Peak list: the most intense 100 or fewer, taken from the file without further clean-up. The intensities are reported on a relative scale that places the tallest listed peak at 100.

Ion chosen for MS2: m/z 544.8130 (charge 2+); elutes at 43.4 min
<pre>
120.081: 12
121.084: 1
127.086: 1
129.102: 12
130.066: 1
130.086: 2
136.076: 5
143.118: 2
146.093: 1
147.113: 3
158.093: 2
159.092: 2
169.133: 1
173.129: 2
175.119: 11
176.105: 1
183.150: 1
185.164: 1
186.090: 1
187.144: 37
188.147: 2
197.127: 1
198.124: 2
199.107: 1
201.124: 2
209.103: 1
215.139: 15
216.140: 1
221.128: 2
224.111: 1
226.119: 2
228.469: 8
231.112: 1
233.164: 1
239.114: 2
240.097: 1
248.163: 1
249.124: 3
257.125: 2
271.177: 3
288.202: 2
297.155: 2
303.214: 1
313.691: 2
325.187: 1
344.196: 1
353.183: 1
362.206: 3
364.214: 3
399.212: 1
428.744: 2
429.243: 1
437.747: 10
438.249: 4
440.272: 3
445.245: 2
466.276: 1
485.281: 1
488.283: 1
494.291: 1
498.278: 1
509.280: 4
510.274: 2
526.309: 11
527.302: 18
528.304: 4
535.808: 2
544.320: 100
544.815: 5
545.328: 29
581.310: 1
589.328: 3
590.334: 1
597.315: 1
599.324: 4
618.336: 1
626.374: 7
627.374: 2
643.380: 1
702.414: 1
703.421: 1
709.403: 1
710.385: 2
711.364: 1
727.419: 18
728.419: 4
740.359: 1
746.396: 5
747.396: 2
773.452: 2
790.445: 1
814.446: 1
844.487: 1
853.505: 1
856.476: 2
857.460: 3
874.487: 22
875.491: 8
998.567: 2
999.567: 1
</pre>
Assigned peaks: 187.144 = a2+, 874.487 = y7+, 527.302 = y4+, 727.419 = y6+, 215.139 = b2+, 129.102 = y1-H2O+, 120.081 = F immonium, 437.747 = y7++, 875.491 = y7+ isotope, 626.374 = y5+, 544.815 = precursor++, 728.419 = y6+ isotope, 528.304 = y4+ isotope, 438.249 = y7++ isotope, 364.214 = y6++, 362.206 = b3+, 857.460 = y7-NH3+, 147.113 = y1+, 249.124 = internal-FT, 440.272 = y3+, 510.274 = y4-NH3+, 221.128 = internal-FT-CO, 201.124 = internal-TV, 173.129 = internal-TV-CO, 188.147 = a2+ isotope, 313.691 = y5++, 130.086 = y1-NH3+, 710.385 = y6-NH3+, 627.374 = y5+ isotope, 445.245 = b4-H2O+, 856.476 = y7-H2O+, 428.744 = y7-H2O++, 535.808 = precursor-H2O++, 485.281 = y8-H2O++, 303.214 = y2+, 494.291 = y8++, 121.084 = F immonium isotope, 344.196 = b3-H2O+, 429.243 = y7-H2O++ isotope, 216.140 = b2+ isotope, 197.127 = b2-H2O+, 709.403 = y6-H2O+, 231.112 = internal-FT-H2O
Top candidate: TLFTVSHRK [firm, 99%]
PTMs: none
Molecular formula: C49H81N15O13
Calculated monoisotopic mass: 1087.6138 Da
Matched intensity: 49%
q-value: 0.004
Source protein: ATP-binding cassette sub-family D member 3 (ABCD3, P28288)
Protein positions: 619-627
Species: Homo sapiens
Termini: one end was not made by the enzyme

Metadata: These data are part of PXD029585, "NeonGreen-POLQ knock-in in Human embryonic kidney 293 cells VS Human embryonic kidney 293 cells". The sample originates from Homo sapiens. Sample conditions: strain: HEK-293T; material: nuclear extract; extract: mNeonGreen-Trap immunoprecipitation. Digestion enzyme: trypsin. These are HCD spectra acquired on Orbitrap Exploris 480.